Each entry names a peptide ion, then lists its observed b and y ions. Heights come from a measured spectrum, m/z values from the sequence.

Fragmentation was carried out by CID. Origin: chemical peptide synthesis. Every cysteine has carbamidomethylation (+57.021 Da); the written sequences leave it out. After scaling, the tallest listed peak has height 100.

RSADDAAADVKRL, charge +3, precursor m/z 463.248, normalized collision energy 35
258.187, int 33.7 y4++
288.203, int 6.3 y2
308.638, int 3.2 b6++
315.700, int 12.6 y5++
344.156, int 8.4 b7++
351.219, int 25.3 y6++
379.675, int 3.2 b8++
386.737, int 13.7 y7++
416.298, int 20.0 y3
422.256, int 24.2 y8++
430.204, int 7.4 b4
437.188, int 2.1 b9++
479.769, int 5.3 y9++
515.366, int 100.0 y4
545.231, int 24.2 b5
550.770, int 11.6 b11++
572.801, int 11.6 y11++
616.269, int 41.1 b6
628.821, int 73.7 b12++
630.393, int 32.6 y5
687.306, int 27.4 b7
701.430, int 20.0 y6
758.343, int 5.3 b8
772.468, int 3.2 y7
873.370, int 14.7 b9

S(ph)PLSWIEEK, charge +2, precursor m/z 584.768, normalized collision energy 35
259.645, int 1.0 y4++
265.058, int 8.0 b2
276.155, int 15.0 y2
352.684, int 1.0 y5++
378.142, int 26.0 b3
396.200, int 3.0 y6++
405.198, int 18.0 y3
452.742, int 11.0 y7++
465.174, int 20.0 b4
501.269, int 16.0 y8++
518.282, int 24.0 y4
651.254, int 2.0 b5
704.361, int 41.0 y5
764.338, int 6.0 b6
791.393, int 100.0 y6
893.380, int 7.0 b7
904.477, int 11.0 y7
1001.530, int 2.0 y8
1022.423, int 6.0 b8

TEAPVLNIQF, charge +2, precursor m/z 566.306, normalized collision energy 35
166.086, int 12.0 y1
231.098, int 8.0 b2
294.145, int 16.0 y2
302.135, int 18.0 b3
399.187, int 1.0 b4
407.229, int 26.0 y3
498.256, int 25.0 b5
521.272, int 86.0 y4
611.340, int 100.0 b6
634.356, int 20.0 y5
725.383, int 29.0 b7
733.424, int 1.0 y6
830.477, int 25.0 y7
838.467, int 18.0 b8
901.514, int 1.0 y8
966.525, int 38.0 b9